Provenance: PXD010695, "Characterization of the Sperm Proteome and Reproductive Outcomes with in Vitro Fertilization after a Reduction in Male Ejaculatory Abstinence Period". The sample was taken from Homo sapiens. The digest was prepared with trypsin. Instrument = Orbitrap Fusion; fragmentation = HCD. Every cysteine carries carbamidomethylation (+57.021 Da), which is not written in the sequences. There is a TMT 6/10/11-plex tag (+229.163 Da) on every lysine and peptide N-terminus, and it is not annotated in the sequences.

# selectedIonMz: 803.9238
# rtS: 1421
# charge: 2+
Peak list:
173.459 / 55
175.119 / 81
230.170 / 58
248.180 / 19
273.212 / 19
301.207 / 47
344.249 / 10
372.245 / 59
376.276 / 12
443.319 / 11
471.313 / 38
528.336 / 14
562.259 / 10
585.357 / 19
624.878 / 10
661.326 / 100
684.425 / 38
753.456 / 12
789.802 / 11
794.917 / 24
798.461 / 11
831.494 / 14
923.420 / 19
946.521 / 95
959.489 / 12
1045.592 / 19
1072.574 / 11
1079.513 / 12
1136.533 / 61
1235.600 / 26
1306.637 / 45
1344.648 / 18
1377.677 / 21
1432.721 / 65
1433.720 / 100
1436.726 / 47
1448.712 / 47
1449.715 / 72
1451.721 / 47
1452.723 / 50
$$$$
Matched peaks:
| m/z | ion |
|---|---|
| 175.119 | y1 |
| 230.170 | tag ion |
| 273.212 | a1 |
| 301.207 | b1 |
| 344.249 | a2 |
| 372.245 | b2 |
| 443.319 | a3 |
| 471.313 | b3 |
| 528.336 | b4 |
| 562.259 | y5 |
| 585.357 | b5 |
| 661.326 | y6 |
| 684.425 | b6 |
| 794.917 | prec-H2O²⁺ |
| 831.494 | b7 |
| 923.420 | y8 |
| 946.521 | b8 |
| 1045.592 | b9 |
| 1079.513 | y10 |
| 1136.533 | y11 |
| 1235.600 | y12 |
| 1306.637 | y13 |
| 1432.721 | b13 |
| 1433.720 | b13 isotope |
Possible identities:
* AAVGGVFDVSNADR: 99%
PTMs: only the fixed ones
Molecular formula: C66[13C]4H112N19[15N]O23
Theoretical neutral mass: 1605.8314 Da
Precursor error: +1.0 ppm
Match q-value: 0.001
From protein: Creatine kinase B-type (CKB, P12277)
Residues: 328-341
Organism: Homo sapiens
Specificity: one end was not made by the enzyme
Stretches of unproven order: S10-D13